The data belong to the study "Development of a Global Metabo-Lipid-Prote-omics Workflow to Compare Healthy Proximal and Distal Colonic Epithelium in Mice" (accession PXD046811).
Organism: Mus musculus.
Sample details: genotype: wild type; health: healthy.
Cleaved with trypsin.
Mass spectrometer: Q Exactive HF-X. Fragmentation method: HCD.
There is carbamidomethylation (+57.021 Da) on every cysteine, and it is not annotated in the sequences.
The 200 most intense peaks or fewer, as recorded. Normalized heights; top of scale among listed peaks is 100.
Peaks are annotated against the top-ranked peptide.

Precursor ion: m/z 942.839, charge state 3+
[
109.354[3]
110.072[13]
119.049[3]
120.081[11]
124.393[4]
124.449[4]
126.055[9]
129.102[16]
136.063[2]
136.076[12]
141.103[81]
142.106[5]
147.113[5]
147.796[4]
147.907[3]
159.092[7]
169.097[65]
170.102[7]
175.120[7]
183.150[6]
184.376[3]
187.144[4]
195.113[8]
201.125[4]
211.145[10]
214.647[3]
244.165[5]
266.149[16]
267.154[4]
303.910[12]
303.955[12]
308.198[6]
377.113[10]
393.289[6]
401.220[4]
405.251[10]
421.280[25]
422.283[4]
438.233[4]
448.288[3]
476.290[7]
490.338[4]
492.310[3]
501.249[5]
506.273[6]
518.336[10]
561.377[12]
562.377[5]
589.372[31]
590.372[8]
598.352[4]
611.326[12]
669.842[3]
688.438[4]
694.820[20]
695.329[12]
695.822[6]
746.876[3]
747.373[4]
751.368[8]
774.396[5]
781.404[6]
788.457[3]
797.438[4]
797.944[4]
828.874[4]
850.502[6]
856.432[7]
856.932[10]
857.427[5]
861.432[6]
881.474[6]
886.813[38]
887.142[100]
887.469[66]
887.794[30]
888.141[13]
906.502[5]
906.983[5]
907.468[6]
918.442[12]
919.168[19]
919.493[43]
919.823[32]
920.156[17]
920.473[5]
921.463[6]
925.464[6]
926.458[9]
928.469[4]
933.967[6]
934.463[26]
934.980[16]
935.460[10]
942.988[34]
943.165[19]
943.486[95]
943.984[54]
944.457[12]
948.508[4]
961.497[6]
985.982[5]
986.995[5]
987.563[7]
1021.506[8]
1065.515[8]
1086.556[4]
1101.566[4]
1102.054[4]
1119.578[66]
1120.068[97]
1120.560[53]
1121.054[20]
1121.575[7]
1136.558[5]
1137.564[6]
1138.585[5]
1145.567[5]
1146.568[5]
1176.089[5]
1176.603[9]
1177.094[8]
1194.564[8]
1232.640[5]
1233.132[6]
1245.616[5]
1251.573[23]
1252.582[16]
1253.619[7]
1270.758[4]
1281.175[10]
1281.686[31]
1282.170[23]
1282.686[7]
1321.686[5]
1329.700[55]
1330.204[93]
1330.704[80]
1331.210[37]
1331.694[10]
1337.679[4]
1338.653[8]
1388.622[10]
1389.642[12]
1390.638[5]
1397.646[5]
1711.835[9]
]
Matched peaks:
- y26²⁺ M+1, 1330.20
- a2, 141.10
- y26²⁺ M+2, 1330.70
- y22²⁺, 1119.58
- b2, 169.10
- y26²⁺, 1329.70
- y26²⁺ M+3, 1331.21
- b6, 589.37
- int(PPLL), 421.28
- y12, 1251.57
- y13²⁺, 694.82
- y12 M+1, 1252.58
- b3, 266.15
- Imm-H, 110.07
- Imm-Y, 136.08
- a6, 561.38
- y6, 611.33
- y9, 918.44
- Imm-F, 120.08
- int(PL), 211.15
- y16²⁺ M+1, 856.93
- int(PPPL), 405.25
- y13, 1388.62
- int(PPPLL), 518.34
- y25²⁺, 1281.18
- y16, 1711.84
- y10, 1065.52
- y20²⁺, 1021.51
- b6 M+1, 590.37
- y14²⁺, 751.37
- y11, 1194.56
- int(PP), 195.11
- y1, 175.12
- b5, 476.29
- y16²⁺, 856.43
- b2 M+1, 170.10
- y8, 861.43
- int(PL-CO), 183.15
- int(PPL), 308.20
- y24²⁺ M+1, 1233.13
- y23²⁺, 1176.09
- a6 M+1, 562.38
- y19²⁺, 985.98
- a2 M+1, 142.11
- y24²⁺, 1232.64
- y7, 774.40
- y16²⁺ M+2, 857.43
- b3 M+1, 267.15
- int(PPLL) M+1, 422.28
- b16²⁺, 788.46
- a5, 448.29
Top candidate: APPPLLPVAASTPILHGEFGSYPANGPR
Reliability: almost certain, 99%
Not ruled out: none
Chemical formula: C131H200N34O36 | Monoisotopic mass: 2825.4864 Da | Matched intensity: 41% | Bond coverage: 18 of 27 | Protein: Sphingosine kinase 2 (Sphk2, Q9JIA7) | Organism: Mus musculus